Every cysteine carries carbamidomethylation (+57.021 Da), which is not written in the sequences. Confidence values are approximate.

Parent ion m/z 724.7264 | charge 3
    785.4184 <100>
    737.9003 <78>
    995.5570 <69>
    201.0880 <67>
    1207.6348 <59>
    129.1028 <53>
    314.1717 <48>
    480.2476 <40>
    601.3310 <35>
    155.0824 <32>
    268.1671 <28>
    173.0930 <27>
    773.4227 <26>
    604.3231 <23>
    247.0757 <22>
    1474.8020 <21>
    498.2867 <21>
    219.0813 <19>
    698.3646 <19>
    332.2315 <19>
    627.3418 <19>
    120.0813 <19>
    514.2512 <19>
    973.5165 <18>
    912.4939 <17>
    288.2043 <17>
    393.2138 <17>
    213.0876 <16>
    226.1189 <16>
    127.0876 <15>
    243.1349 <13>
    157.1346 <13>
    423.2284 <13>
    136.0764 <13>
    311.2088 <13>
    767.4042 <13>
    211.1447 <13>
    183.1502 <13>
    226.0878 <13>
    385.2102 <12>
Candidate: AELEALAPGLPDPLPSPGDGKK (confidence 90%)
Mods: none
Elemental formula: C97H158N24O32
Error: +4.6 ppm
Intensity explained: 85%
Backbone bonds with an ion: 10 of 21
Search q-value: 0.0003
Taxon: Pogona vitticeps
Measured neutral mass: 2171.157 Da
Fragment annotation:
127.09  internal PG-CO
129.10  y1-H2O+
155.08  internal PG
173.09  a2+
183.15  internal LP-CO
201.09  b2+
211.14  internal LP
213.09  internal PD
226.12  internal APG
243.13  internal EL
268.17  internal PGL
314.17  b3+
332.23  y3+
385.21  internal EALA
393.21  y8++
423.23  internal LPDP
480.25  internal PGLPD
498.29  y10++
514.25  b5+
601.33  y6+
604.32  y12++
627.34  b6+
698.36  b7+
737.90  y15++
767.40  y8-H2O+
773.42  y16++
785.42  y8+
995.56  y10+
1207.63  y12+
1474.80  y15+

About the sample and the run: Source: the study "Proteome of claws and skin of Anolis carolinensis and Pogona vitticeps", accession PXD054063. The study's record names Anolis carolinensis and Pogona vitticeps. Experimental condition: material: back skin. Peptides were produced with trypsin as the protease. Precursors were fragmented using HCD; instrument: Orbitrap Exploris 480.